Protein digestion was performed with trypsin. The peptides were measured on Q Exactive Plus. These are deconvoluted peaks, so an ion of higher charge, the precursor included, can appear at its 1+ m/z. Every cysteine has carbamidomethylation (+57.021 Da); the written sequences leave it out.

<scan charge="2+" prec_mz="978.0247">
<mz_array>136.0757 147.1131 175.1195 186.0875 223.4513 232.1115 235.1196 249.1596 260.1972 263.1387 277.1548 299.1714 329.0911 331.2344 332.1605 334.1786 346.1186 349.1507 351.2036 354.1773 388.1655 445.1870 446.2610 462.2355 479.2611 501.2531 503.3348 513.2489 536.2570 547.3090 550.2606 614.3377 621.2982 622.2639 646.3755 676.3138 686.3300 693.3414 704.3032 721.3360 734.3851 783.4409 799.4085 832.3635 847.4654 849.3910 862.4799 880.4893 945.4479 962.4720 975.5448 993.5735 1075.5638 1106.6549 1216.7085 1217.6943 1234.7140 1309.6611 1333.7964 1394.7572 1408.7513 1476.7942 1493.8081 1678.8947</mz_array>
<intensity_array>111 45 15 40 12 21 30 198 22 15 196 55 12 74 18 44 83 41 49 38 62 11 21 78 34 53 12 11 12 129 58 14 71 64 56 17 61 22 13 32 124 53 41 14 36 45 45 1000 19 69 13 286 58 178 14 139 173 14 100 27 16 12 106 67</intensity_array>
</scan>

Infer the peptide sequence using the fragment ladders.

Precursor record: m/z 978.0247 | charge 2+ | neutral mass 1954.035 Da.

y ladder (C-terminus first), start = water + proton (19.018):
y1 147.1131: +128.0953 = K
y2 260.1972: +113.0841 = L/I
y3 331.2344: +71.0372 = A
y4 446.2610: +115.0266 = D
y5 547.3090: +101.0480 = T
y6 646.3755: +99.0665 = V
y7 783.4409: +137.0654 = H
y8 880.4893: +97.0484 = P
y9 993.5735: +113.0842 = L/I
y10 1106.6549: +113.0814 = L/I
y11 1234.7140: +128.0591 = Q
y12 1333.7964: +99.0824 = V
y13 1493.8081: +160.0117 = C(+57.02)
y15 1678.8947: +185.0866 = a gap that may be A + N, or G + Q (this step gives no order)
Remaining mass between the last y ion and MH+: 276.15 = a gap that may be L/I + Y (this step gives no order)

Start at 1.007 (a proton) and follow the b series from the N-terminus:
b2 277.1548: +276.1475 = a gap that may be L/I + Y (this step gives no order)
b3 334.1786: +57.0238 = G
b4 462.2355: +128.0569 = Q
b5 622.2639: +160.0284 = C(+57.02)
b6 721.3360: +99.0721 = V
b7 849.3910: +128.0550 = Q
b8 962.4720: +113.0810 = L/I
b9 1075.5638: +113.0918 = L/I
b11 1309.6611: +234.0973 = a gap that may be A + Y, or F + S, or H + P (this step gives no order)

Reading, N- to C-terminus: <276.1475>GQCVQLLPHVTDALK (unresolved stretches are given as masses). Read L as L or I.

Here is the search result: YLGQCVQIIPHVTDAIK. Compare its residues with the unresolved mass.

- YL: calculated 276.147, observed 276.1475
The peptide's calculated mass is 1954.035 Da.

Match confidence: 0.99
Fragment ions:
136.0757 imm Y
147.1131 y1
186.0875 int(GQ)
235.1196 int(PH)
249.1596 a2
260.1972 y2
277.1548 b2
299.1714 int(LGQ)
331.2344 y3
334.1786 b3
346.1186 int(GQC)
388.1655 int(QCV)
445.1870 int(GQCV)
446.2610 y4
462.2355 b4
501.2531 int(CVQI)
547.3090 y5
550.2606 int(PHVTD)
621.2982 int(PHVTDA)
622.2639 b5
646.3755 y6
693.3414 a6
704.3032 b6-17
721.3360 b6
783.4409 y7
832.3635 b7-17
849.3910 b7
862.4799 y8-18
880.4893 y8
945.4479 b8-17
962.4720 b8
993.5735 y9
1075.5638 b9
1106.6549 y10
1216.7085 y11-18
1217.6943 y11-17
1234.7140 y11
1309.6611 b11
1333.7964 y12
1408.7513 b12
1476.7942 y13-17
1493.8081 y13
1678.8947 y15